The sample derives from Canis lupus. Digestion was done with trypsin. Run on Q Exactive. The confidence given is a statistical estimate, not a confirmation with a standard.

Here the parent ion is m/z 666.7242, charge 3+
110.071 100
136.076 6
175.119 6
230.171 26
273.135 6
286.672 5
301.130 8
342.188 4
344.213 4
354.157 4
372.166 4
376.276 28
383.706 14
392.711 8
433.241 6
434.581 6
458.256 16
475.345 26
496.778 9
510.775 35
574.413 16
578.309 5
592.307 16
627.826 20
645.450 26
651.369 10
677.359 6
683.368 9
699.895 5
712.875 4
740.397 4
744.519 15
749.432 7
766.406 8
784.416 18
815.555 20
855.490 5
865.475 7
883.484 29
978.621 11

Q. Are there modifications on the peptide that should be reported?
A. Yes, specifically a TMT 6/10/11-plex tag on the N-terminus and a TMT 6/10/11-plex tag on K14.

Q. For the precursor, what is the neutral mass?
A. The calculation (m/z − 1.00728) × 3 returns 1997.151 Da.

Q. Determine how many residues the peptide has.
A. Number of residues: 14.

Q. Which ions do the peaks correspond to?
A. 376.276 is y1 +K[TMT6plex], 475.345 is y2 +V, 574.413 is y3 +V, 645.450 is y4 +A, 744.519 is y5 +V, 815.555 is y6 +A, 978.621 is y7 +Y, 344.213 is b1 +[TMT6plex]-N, 458.256 is b2 +N, 683.368 is b4 +PQ, 784.416 is b5 +T, 883.484 is b6 +V, 510.775 is b7 2+ +H, 592.307 is b8 2+ +Y, 627.826 is b9 2+ +A, 677.359 is b10 2+ +V, 712.875 is b11 2+ +A, 766.406 is b5-H2O, 865.475 is b6-H2O, 855.490 is a6, 273.135 is internal-HY-CO, 301.130 is internal-HY, 372.166 is internal-HYA, 110.071 is imm H, 136.076 is imm Y, 230.171 is tag ion

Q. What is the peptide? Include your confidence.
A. [TMT6plex]-NNPQTVHYAVAVVK[TMT6plex]
Reliability: 99%

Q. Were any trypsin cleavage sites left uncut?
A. No missed sites.

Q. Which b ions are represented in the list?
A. b1, b2, b4, b5, b6, b7, b8, b9, b10 and b11.

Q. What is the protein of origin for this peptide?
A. Transferrin-like domain-containing protein (INHCA, A0A8P0N9B3), residues 64 to 77.